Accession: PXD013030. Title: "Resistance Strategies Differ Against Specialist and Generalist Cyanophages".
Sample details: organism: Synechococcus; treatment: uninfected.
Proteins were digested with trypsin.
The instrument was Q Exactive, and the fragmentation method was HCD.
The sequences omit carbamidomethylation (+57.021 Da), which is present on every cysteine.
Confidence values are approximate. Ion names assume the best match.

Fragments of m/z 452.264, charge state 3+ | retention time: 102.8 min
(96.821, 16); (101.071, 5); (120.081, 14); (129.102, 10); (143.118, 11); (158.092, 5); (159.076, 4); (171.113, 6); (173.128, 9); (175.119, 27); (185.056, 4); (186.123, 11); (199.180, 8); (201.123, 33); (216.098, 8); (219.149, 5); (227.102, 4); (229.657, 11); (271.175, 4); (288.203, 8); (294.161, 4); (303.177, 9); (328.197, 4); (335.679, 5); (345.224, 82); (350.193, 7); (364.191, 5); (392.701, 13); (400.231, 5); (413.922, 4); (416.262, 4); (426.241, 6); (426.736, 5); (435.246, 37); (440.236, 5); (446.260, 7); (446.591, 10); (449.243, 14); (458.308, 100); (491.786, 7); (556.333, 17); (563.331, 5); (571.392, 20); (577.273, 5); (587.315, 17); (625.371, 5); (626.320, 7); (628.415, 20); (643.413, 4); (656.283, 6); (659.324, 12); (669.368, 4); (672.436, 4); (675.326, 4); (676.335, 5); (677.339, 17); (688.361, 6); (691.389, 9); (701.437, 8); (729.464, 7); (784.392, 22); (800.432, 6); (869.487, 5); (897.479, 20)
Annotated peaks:
  175.119 y1
  288.203 y2
  345.224 y3
  458.308 y4
  229.657 y4++
  571.392 y5
  628.415 y6
  729.464 y7
  556.333 y10++
  413.922 y11+++
  400.231 b3
  626.320 b5
  364.191 b6++
  784.392 b7
  392.701 b7++
  897.479 b8
  449.243 b8++
  158.092 y1-NH3
  271.175 y2-NH3
  328.197 y3-NH3
  227.102 b2-NH3
  440.236 b8-H2O++
  869.487 a8
  446.260 precursor-H2O+++
  446.591 precursor-NH3+++
  143.118 internal GL-CO
  159.076 internal TG
  171.113 internal GL
Candidate: DKRPETGLLGLR (99%)
Molecular formula: C58H103N19O18 | Calculated monoisotopic mass: 1353.7728 Da | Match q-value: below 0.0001 | Measured neutral mass: 1353.770 Da | Residues the ladder does not order: P4-E5